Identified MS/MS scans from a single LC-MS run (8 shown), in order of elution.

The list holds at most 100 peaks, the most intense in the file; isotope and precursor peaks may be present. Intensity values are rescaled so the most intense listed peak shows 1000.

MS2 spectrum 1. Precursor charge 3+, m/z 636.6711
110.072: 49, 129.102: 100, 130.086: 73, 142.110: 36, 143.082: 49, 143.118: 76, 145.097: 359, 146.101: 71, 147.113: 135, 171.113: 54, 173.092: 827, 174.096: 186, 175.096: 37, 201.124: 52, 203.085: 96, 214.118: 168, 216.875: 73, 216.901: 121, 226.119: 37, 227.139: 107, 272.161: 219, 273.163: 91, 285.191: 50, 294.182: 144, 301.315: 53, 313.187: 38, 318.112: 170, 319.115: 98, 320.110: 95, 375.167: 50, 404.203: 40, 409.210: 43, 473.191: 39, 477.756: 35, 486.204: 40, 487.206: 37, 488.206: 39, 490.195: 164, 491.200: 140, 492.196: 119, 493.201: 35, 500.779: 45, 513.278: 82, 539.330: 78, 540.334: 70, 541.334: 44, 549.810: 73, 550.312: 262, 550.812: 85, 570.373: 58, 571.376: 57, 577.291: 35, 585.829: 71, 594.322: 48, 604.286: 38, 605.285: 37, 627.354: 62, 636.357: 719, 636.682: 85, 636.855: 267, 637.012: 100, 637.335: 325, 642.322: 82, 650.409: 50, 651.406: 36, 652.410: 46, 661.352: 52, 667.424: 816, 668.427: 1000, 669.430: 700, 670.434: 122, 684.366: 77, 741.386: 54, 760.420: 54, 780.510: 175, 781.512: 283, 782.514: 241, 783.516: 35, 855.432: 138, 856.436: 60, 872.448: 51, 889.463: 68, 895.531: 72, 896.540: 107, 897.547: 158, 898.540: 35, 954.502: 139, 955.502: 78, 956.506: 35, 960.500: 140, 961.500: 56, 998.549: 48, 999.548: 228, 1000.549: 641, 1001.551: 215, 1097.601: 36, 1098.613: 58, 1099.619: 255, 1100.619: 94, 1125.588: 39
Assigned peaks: 147.113 (y1), 513.278 (y5), 642.322 (y6), 741.386 (y7), 855.432 (y8), 684.366 (b6), 954.502 (b9), 477.756 (b9^2), 129.102 (y1-H2O), 130.086 (y1-NH3), 872.448 (b17-H2O^2), 110.072 (Imm-H), 856.436 (y8 iso1), 955.502 (b9 iso1), 956.506 (b9 iso2)
Best candidate: GDRILEVNGVNVEGATHK (probable, 90%)
Calculated monoisotopic mass: 1906.9861 Da
Bond coverage: 7 of 17
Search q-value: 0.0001
Measured neutral mass: 1906.991 Da
Order not shown by the fragments: G1-E6, V7-G9, G14-H17
Further peaks fit a co-eluting peptide: TAVCDIPPRGLK (2+, m/z 635.35): 173.092 (b2), 272.161 (b3), 375.167 (b4), 490.195 (b5), 570.373 (y5), 667.424 (y6), 780.510 (y7), 895.531 (y8), 998.549 (y9)

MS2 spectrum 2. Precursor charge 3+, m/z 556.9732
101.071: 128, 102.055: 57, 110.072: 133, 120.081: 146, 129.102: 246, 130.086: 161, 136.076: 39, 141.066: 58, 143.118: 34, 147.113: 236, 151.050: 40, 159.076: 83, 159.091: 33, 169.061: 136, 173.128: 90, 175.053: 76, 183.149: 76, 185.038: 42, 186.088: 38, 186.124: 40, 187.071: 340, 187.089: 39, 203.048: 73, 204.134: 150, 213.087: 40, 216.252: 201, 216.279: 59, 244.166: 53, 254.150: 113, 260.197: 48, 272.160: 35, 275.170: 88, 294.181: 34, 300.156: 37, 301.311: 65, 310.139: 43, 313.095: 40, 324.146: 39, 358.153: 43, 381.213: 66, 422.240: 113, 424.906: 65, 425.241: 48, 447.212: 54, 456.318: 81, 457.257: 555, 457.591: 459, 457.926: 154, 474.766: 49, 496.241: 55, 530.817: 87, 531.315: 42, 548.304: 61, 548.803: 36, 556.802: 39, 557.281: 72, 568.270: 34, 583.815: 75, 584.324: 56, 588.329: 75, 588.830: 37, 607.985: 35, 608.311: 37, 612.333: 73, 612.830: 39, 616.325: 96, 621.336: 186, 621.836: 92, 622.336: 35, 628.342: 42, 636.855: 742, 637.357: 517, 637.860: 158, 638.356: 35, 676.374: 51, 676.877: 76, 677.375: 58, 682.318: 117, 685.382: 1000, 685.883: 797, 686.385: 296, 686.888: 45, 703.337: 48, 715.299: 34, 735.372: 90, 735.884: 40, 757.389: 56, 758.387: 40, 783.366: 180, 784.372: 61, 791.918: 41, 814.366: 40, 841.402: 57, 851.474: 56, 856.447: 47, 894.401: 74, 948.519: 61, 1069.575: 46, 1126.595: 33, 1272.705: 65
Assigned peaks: 147.113 (y1), 204.134 (y2), 275.170 (y3), 422.240 (y4), 530.817 (y9^2), 588.329 (y10^2), 1272.705 (y11), 636.855 (y11^2), 685.382 (y12^2), 457.257 (y12^3), 187.071 (b2), 300.156 (b3), 129.102 (y1-H2O), 130.086 (y1-NH3), 186.124 (y2-H2O), 628.342 (y11-NH3^2), 676.374 (y12-H2O^2), 169.061 (b2-H2O), 102.055 (a1), 159.076 (a2), 272.160 (a3), 213.087 (int PD), 310.139 (int PPD), 101.071 (Imm-Q), 120.081 (Imm-F), 457.591 (y12^3 iso1), 457.926 (y12^3 iso2), 531.315 (y9^2 iso1), 588.830 (y10^2 iso1), 637.357 (y11^2 iso1), 637.860 (y11^2 iso2), 638.356 (y11^2 iso3), 676.877 (y12-H2O^2 iso1), 677.375 (y12-H2O^2 iso2), 685.883 (y12^2 iso1), 686.385 (y12^2 iso2), 686.888 (y12^2 iso3)
Best candidate: EGIPPDQQRLIFAGK (confident, 99%)
Calculated monoisotopic mass: 1667.8995 Da
Bond coverage: 9 of 14
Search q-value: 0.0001
Measured neutral mass: 1667.898 Da
Order not shown by the fragments: E1-G2, Q7-I11

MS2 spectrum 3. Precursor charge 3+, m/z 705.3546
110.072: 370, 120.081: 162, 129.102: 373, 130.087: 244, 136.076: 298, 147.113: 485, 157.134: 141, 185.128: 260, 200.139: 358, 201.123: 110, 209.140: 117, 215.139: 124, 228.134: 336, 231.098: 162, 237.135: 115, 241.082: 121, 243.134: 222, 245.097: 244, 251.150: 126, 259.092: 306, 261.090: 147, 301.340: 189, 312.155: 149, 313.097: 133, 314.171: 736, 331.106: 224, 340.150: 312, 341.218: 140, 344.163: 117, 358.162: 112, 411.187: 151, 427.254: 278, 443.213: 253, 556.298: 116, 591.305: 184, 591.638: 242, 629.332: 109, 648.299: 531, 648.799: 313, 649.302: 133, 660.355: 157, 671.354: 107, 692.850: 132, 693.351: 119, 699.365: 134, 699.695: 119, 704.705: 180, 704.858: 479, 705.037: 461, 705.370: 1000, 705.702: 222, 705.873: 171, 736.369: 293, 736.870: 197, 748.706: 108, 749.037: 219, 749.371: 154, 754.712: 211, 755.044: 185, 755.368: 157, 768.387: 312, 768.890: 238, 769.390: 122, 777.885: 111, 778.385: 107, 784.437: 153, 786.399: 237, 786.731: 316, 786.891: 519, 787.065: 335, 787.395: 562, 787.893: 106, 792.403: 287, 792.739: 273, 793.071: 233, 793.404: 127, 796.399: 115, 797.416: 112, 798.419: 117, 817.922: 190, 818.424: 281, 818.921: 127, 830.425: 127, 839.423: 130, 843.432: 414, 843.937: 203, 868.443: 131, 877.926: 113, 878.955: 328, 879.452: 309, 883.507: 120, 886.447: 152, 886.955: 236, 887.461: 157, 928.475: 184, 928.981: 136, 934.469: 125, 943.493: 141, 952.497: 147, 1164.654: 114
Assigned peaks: 147.113 (y1), 671.354 (y6), 784.437 (y7), 883.507 (y8), 692.850 (y12^2), 736.369 (y13^2), 786.891 (y14^2), 843.432 (y15^2), 878.955 (y16^2), 928.475 (y17^2), 259.092 (b2), 358.162 (b3), 787.395 (b8), 129.102 (y1-H2O), 130.087 (y1-NH3), 591.305 (y10-NH3^2), 777.885 (y14-H2O^2), 241.082 (b2-H2O), 340.150 (b3-H2O), 411.187 (b4-H2O), 231.098 (a2), 699.365 (precursor-H2O^3), 110.072 (Imm-H), 693.351 (y12^2 iso1), 699.695 (precursor-H2O^3 iso1), 736.870 (y13^2 iso1), 778.385 (y14-H2O^2 iso1), 843.937 (y15^2 iso1), 879.452 (y16^2 iso1), 928.981 (y17^2 iso1)
Best candidate: EEVALTSGEWEVLSRHGSK (confident, 99%)
Calculated monoisotopic mass: 2113.0440 Da
Bond coverage: 11 of 18
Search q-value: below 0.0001
Measured neutral mass: 2113.042 Da
Order not shown by the fragments: E9-E11, S14-S18

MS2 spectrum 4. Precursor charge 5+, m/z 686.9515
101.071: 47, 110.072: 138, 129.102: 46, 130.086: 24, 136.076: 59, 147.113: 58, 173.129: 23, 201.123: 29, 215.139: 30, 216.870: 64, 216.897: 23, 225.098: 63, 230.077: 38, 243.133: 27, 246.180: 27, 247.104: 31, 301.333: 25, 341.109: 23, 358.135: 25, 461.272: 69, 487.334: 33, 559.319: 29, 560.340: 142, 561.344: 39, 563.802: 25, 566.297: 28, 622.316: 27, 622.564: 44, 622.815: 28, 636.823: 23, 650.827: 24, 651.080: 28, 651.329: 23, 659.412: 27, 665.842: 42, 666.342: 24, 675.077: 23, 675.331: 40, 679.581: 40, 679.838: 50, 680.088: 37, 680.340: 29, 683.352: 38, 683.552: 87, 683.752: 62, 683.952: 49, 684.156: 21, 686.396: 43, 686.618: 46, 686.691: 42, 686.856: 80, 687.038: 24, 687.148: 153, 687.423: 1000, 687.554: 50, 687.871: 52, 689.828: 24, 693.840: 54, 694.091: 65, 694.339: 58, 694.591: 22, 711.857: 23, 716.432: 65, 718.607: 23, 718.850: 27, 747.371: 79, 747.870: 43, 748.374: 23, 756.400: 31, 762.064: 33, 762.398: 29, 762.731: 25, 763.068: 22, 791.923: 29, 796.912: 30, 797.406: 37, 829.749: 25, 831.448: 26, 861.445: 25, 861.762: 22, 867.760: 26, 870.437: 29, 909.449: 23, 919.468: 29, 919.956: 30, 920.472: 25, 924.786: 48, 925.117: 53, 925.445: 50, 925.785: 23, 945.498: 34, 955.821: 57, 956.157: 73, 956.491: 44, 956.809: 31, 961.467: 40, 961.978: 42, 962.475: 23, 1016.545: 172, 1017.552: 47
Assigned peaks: 147.113 (y1), 246.180 (y2), 461.272 (y4), 560.340 (y5), 659.412 (y6), 716.432 (y7), 831.448 (y8), 945.498 (y10), 870.437 (y17^2), 955.821 (y27^3), 225.098 (b2), 566.297 (b5), 665.842 (b12^2), 747.371 (b13^2), 796.912 (b14^2), 762.064 (b20^3), 924.786 (b26^3), 129.102 (y1-H2O), 130.086 (y1-NH3), 797.406 (y16-NH3^2), 563.802 (b10-H2O^2), 683.352 (precursor-H2O^5), 683.552 (precursor-NH3^5), 173.129 (int SI-CO), 201.123 (int SI), 215.139 (int IE-CO), 230.077 (int DGG), 243.133 (int IE), 101.071 (Imm-Q), 110.072 (Imm-H), 136.076 (Imm-Y), 561.344 (y5 iso1), 666.342 (b12^2 iso1), 683.752 (precursor-NH3^5 iso1), 683.952 (precursor-NH3^5 iso2), 684.156 (precursor-NH3^5 iso3), 747.870 (b13^2 iso1), 748.374 (b13^2 iso2), 762.398 (b20^3 iso1), 762.731 (b20^3 iso2), 763.068 (b20^3 iso3), 925.117 (b26^3 iso1), 925.445 (b26^3 iso2), 925.785 (b26^3 iso3), 956.157 (y27^3 iso1), 956.491 (y27^3 iso2)
Best candidate: HSIEVPIPRDGEYVVEVRAHSDGGDGVVSQVK (confident, 99%)
Calculated monoisotopic mass: 3429.7277 Da
Bond coverage: 15 of 31
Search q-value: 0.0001
Measured neutral mass: 3429.721 Da
Order not shown by the fragments: H1-S2, I3-V5, P6-E12, E16-H20, S21-D22, S29-Q30

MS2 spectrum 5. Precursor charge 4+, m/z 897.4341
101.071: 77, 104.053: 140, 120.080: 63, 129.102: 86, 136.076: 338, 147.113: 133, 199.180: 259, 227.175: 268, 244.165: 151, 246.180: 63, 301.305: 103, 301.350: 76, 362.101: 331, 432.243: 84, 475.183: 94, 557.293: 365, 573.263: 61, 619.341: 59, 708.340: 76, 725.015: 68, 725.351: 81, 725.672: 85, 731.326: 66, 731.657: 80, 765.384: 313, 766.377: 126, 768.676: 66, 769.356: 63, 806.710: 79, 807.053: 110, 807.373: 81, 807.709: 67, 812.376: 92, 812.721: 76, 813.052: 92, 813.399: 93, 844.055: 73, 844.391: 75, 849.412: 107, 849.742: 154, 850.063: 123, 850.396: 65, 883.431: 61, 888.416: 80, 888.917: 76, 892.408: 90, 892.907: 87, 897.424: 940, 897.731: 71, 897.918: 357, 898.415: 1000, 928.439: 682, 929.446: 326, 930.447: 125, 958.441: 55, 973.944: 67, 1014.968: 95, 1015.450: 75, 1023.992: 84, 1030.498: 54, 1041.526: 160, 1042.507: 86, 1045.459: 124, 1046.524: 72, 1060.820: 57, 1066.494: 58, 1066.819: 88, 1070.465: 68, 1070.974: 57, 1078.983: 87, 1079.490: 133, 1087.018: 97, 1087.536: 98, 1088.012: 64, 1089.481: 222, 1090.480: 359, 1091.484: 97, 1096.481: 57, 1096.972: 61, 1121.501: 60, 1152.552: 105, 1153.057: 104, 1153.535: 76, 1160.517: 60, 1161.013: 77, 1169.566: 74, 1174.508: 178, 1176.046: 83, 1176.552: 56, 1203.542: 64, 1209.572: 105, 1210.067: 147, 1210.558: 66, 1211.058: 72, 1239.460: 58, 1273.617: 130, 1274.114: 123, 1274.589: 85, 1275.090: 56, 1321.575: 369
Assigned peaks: 147.113 (y1), 246.180 (y2), 432.243 (y4), 708.340 (y6), 765.384 (y7), 928.439 (y8), 1041.526 (y9), 1169.566 (y10), 1066.494 (y27^3), 227.175 (b2), 1087.018 (b18^2), 725.015 (b18^3), 1152.552 (b19^2), 1209.572 (b20^2), 806.710 (b20^3), 1273.617 (b21^2), 849.412 (b21^3), 129.102 (y1-H2O), 1160.517 (y20-H2O^2), 199.180 (a2), 101.071 (Imm-Q), 104.053 (Imm-M), 120.080 (Imm-F), 136.076 (Imm-Y), 725.351 (b18^3 iso1), 849.742 (b21^3 iso1), 929.446 (y8 iso1), 930.447 (y8 iso2), 1066.819 (y27^3 iso1), 1153.057 (b19^2 iso1), 1161.013 (y20-H2O^2 iso1), 1210.067 (b20^2 iso1), 1210.558 (b20^2 iso2), 1211.058 (b20^2 iso3), 1274.114 (b21^2 iso1)
Best candidate: LLYPDHFHLLRGNHETDNMNQIYGFEGEVK (confident, 99%)
Calculated monoisotopic mass: 3585.7099 Da
Bond coverage: 12 of 29
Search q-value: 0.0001
Measured neutral mass: 3585.707 Da
Order not shown by the fragments: P4-N18, F25-E26, G27-E28
Further peaks fit a co-eluting peptide: DDMIFEDCGNVPSEPK (2+, m/z 898.38): 244.165 (y2), 362.101 (b3), 475.183 (b4), 557.293 (y5), 1045.459 (y10), 1239.460 (b11), 1321.575 (y12)

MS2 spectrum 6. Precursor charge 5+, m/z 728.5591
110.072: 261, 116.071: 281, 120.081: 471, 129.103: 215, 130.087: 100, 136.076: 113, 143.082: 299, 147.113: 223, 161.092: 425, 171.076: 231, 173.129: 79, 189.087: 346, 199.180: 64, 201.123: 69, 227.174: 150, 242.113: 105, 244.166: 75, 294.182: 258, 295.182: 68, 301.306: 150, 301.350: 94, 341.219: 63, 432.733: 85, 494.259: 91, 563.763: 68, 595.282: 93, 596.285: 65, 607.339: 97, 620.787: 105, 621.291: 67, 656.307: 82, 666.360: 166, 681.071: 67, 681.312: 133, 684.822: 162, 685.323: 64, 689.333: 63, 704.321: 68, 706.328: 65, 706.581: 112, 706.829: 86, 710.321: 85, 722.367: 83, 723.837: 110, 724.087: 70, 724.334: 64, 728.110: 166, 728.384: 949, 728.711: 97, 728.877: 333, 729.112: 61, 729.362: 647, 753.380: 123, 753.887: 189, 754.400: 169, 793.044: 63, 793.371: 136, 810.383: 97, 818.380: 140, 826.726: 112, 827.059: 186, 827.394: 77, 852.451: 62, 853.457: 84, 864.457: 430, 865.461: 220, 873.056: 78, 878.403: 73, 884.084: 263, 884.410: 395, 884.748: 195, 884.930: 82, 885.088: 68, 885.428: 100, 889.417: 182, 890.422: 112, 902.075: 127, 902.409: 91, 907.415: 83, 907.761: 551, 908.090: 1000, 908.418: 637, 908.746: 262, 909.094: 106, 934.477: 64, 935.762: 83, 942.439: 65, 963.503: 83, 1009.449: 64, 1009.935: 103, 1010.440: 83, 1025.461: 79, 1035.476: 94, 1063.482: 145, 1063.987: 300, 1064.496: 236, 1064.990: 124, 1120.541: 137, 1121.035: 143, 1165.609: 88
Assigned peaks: 147.113 (y1), 666.360 (y6), 864.457 (y8), 432.733 (y8^2), 1165.609 (y11), 563.763 (b10^2), 620.787 (b11^2), 656.307 (b12^2), 684.822 (b13^2), 129.103 (y1-H2O), 130.087 (y1-NH3), 889.417 (b17-NH3^2), 1025.461 (b20-NH3^2), 110.072 (Imm-H), 120.081 (Imm-F), 621.291 (b11^2 iso1), 685.323 (b13^2 iso1), 865.461 (y8 iso1)
Best candidate: HDREGLLSM[+15.9949]ANAGPNTNGSQFFITTVPTPHLDGK (probable, 90%)
Calculated monoisotopic mass: 3637.7583 Da
Bond coverage: 8 of 33
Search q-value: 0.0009
Measured neutral mass: 3637.759 Da
Order not shown by the fragments: H1-A10, P14-I23, T24-V26, P27-T28, P29-G33

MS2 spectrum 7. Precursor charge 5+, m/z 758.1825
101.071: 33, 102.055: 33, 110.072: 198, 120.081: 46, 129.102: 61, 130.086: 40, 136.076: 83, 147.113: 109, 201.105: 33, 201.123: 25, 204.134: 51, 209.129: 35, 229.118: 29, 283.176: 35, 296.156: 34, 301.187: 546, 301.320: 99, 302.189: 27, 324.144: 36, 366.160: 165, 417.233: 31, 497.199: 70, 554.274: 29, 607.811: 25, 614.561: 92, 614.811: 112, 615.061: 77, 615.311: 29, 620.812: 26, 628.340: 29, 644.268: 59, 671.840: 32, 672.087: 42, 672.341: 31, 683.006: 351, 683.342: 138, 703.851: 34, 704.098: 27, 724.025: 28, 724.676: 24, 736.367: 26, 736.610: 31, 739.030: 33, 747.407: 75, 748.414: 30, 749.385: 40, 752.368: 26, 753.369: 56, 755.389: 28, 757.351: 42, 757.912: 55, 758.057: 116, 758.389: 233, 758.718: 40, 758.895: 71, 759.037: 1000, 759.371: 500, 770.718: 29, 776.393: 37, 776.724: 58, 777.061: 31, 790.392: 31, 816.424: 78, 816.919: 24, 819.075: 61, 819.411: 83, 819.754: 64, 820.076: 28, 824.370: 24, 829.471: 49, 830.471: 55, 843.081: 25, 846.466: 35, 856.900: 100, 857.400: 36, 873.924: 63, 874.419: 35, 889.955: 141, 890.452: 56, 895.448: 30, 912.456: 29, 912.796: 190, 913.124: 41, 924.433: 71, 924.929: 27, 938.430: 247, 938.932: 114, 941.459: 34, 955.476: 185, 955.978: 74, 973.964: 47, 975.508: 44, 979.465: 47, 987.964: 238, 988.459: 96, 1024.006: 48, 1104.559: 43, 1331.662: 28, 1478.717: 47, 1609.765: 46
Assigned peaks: 147.113 (y1), 747.407 (y7), 846.466 (y8), 975.508 (y9), 1104.559 (y10), 770.718 (y20^3), 324.144 (b2), 776.393 (b19^3), 819.075 (b20^3), 129.102 (y1-H2O), 130.086 (y1-NH3), 979.465 (b16-H2O^2), 296.156 (a2), 101.071 (Imm-Q), 102.055 (Imm-E), 110.072 (Imm-H), 748.414 (y7 iso1), 776.724 (b19^3 iso1), 777.061 (b19^3 iso2), 819.411 (b20^3 iso1)
Best candidate: HWSDM[+15.9949]LANPRRPIAQWHTLQVEEEVDAMLAVK (probable, 90%)
Calculated monoisotopic mass: 3785.8770 Da
Bond coverage: 9 of 31
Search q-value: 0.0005
Measured neutral mass: 3785.876 Da
Order not shown by the fragments: H1-W2, S3-P12, I13-L19, V21-E22, D26-V31

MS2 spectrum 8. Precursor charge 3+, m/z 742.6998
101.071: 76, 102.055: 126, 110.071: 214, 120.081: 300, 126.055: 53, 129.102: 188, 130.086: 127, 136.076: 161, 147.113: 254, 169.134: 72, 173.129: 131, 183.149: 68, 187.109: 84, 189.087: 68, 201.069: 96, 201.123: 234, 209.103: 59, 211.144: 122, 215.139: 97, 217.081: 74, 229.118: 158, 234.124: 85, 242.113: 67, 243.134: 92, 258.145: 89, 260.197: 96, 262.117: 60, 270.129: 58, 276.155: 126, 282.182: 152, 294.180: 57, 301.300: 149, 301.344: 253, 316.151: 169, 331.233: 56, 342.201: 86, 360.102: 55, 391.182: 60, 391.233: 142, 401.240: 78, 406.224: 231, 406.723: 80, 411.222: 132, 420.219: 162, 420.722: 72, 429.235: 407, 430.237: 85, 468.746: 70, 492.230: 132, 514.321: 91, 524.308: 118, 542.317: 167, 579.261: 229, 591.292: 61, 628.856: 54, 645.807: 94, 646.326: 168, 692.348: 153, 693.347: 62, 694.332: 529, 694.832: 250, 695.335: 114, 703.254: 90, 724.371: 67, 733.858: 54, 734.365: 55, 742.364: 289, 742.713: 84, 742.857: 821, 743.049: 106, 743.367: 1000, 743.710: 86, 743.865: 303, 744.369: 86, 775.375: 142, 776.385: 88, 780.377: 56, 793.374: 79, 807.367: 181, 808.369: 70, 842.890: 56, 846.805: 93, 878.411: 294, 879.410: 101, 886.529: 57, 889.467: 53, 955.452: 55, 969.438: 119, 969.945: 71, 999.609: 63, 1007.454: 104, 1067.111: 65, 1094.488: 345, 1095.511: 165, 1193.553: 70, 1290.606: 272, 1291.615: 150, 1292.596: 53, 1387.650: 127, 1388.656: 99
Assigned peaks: 147.113 (y1), 276.155 (y2), 391.182 (y3), 492.230 (y4), 579.261 (y5), 692.348 (y6), 807.367 (y7), 878.411 (y8), 1007.454 (y9), 1094.488 (y10), 1193.553 (y11), 1290.606 (y12), 645.807 (y12^2), 1387.650 (y13), 694.332 (y13^2), 842.890 (y16^2), 201.123 (b2), 429.235 (b4), 542.317 (b5), 129.102 (y1-H2O), 130.086 (y1-NH3), 258.145 (y2-H2O), 733.858 (y14-H2O^2), 282.182 (b3-H2O), 411.222 (b4-H2O), 524.308 (b5-H2O), 724.371 (b7-H2O), 173.129 (a2), 401.240 (a4), 514.321 (a5), 183.149 (int IP-CO), 187.109 (int SV), 189.087 (int ST), 201.069 (int PC), 211.144 (int IP), 215.139 (int EI-CO), 217.081 (int SE), 229.118 (int VE), 243.134 (int EI), 294.180 (int PPV), 316.151 (int SVE), 342.201 (int VEI), 391.233 (int PPPV), 591.292 (int PCPPPV), 102.055 (Imm-E), 430.237 (b4 iso1), 693.347 (y6 iso1), 694.832 (y13^2 iso1), 695.335 (y13^2 iso2), 734.365 (y14-H2O^2 iso1), 808.369 (y7 iso1), 879.410 (y8 iso1), 1291.615 (y12 iso1), 1388.656 (y13 iso1)
Best candidate: LSVEIPCPPPVSEADLSTDEK (confident, 99%)
Calculated monoisotopic mass: 2225.0773 Da
Bond coverage: 16 of 20
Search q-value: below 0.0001
Measured neutral mass: 2225.078 Da
Order not shown by the fragments: L1-S2, V3-E4, P6-P8

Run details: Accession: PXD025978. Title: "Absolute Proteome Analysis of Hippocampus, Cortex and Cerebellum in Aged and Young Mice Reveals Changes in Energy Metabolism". The biological source of the sample is Mus musculus. Label-free total protein approach proteomics comparing young (1 month) and aged (22 month) mouse brains. Hippocampus, frontal cortex and cerebellum from five animals per age group were analysed to assess age-related changes in energy metabolism and neurotransmission proteins. Experimental condition: strain: C57BL/10J; extract: SDS lysate, MED FASP LysC and trypsin digest. The digestion used trypsin. Precursors were fragmented using HCD; instrument: Q Exactive HF.